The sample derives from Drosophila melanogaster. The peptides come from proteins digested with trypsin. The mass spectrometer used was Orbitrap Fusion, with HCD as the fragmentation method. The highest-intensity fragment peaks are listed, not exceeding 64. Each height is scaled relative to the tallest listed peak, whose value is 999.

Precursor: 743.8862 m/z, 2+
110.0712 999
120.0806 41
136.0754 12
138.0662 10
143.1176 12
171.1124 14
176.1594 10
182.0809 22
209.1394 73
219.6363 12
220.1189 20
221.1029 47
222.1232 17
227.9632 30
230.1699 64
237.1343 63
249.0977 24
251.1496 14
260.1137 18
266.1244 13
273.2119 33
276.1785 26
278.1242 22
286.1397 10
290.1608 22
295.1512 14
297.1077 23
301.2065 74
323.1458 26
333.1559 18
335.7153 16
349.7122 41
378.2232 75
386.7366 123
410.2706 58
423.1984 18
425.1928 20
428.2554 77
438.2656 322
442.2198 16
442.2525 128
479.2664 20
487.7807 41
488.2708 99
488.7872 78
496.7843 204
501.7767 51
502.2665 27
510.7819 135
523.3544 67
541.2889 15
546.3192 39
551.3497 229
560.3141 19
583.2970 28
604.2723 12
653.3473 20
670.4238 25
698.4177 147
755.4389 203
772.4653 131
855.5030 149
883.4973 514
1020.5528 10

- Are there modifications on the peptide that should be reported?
  Yes, record a TMT 6/10/11-plex tag on the N-terminus.

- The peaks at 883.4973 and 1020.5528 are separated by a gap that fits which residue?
  gap=137.0555; residue=histidine (H); residue mass=137.0589

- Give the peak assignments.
  182.0809 [y1 +Y] | 297.1077 [y2 +D] | 604.2723 [y5 +HVA] | 301.2065 [b1 +[TMT6plex]-A] | 438.2656 [b2 +H] | 551.3497 [b3 +I] | 698.4177 [b4 +F] | 755.4389 [b5 +G] | 378.2232 [b5++] | 883.4973 [b6 +Q] | 442.2525 [b6++] | 1020.5528 [b7 +H] | 510.7819 [b7++] | 560.3141 [b8++ +V] | 653.3473 [b10++ +AD] | 501.7767 [b7-H2O++] | 502.2665 [b7-NH3++] | 273.2119 [a1] | 410.2706 [a2] | 523.3544 [a3] | 670.4238 [a4] | 855.5030 [a6] | 143.1176 [int(VA-CO)] | 171.1124 [int(VA)] | 209.1394 [int(HV-CO)] | 237.1343 [int(HV)] | 251.1496 [int(HI)] | 266.1244 [int(QH)] | 286.1397 [int(VAD)] | 323.1458 [int(GQH)] | 333.1559 [int(FGQ)] | 423.1984 [int(HVAD)] | 110.0712 [imm. H] | 120.0806 [imm. F] | 136.0754 [imm. Y] | 230.1699 [cleaved tag]

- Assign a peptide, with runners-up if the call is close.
  [TMT6plex]-AHIFGQHVADY
Est. probability: 99%